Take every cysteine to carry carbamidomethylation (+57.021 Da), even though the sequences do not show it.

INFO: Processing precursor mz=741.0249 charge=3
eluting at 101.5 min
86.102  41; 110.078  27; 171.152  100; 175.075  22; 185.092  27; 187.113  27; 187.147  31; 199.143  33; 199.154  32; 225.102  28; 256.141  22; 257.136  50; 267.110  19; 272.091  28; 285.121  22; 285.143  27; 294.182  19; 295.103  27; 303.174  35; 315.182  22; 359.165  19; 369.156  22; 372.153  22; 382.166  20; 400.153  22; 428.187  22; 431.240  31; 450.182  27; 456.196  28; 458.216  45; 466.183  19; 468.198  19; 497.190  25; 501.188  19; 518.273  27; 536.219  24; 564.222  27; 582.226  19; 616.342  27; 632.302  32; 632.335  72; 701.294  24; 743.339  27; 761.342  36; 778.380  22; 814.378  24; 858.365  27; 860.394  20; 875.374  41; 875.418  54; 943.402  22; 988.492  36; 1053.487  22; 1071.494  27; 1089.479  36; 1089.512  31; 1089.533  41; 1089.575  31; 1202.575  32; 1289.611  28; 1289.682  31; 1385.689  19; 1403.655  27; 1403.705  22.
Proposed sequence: VVSSDGATTNSITLNEGGSHFK - very likely
Matched intensity: 22%
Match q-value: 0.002
Precursor neutral mass: 2220.053 Da
Peaks accounted for: 171.15 (a2) | 1089.53 (y10) | 988.49 (y9) | 199.14 (b2) | 632.30 (y6) | 431.24 (y3) | 518.27 (y4) | 743.34 (y7-18) | 858.37 (y8-17) | 1403.71 (y13) | 294.18 (y2) | 1385.69 (y13-18)

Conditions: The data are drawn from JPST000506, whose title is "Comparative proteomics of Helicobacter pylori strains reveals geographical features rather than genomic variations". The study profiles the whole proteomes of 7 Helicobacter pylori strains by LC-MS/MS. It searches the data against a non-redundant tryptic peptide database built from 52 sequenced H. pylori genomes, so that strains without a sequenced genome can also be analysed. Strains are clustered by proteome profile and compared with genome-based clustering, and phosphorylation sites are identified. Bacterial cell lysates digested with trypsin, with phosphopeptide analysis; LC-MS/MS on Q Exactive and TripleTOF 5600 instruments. Sample conditions: organism: Helicobacter pylori. The digest was prepared with trypsin.